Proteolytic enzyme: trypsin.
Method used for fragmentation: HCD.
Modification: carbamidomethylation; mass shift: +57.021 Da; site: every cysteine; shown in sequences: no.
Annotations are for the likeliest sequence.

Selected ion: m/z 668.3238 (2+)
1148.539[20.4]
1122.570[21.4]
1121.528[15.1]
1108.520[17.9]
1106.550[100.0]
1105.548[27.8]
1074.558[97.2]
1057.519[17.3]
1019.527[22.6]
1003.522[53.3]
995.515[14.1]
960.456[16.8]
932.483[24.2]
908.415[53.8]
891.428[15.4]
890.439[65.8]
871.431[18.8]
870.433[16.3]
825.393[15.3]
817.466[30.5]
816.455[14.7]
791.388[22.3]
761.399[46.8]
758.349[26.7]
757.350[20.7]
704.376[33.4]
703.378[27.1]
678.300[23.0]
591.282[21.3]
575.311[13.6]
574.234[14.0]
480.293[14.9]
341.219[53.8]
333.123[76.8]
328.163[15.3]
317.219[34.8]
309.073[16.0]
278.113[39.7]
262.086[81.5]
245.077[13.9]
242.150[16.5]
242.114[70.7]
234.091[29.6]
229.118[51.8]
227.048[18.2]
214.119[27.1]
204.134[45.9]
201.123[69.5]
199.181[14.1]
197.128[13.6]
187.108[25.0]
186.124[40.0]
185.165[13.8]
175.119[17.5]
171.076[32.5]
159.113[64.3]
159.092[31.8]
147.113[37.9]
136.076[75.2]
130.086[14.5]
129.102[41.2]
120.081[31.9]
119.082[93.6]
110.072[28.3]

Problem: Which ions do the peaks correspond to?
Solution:
y1: 147.11
y2: 204.13
y3: 317.22
y7: 761.40
y8: 890.44
y9: 1003.52
y10: 1074.56
b2: 262.09
b3: 333.12
y1-H2O: 129.10
y1-NH3: 130.09
y2-H2O: 186.12
y2-NH3: 187.11
a2: 234.09

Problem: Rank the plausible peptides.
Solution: TCALECANVLGK, confident

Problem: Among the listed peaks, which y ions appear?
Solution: y1, y2, y3, y7, y8, y9 and y10.

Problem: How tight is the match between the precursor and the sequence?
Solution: Against the calculated m/z of 668.3234, the error is +0.6 ppm.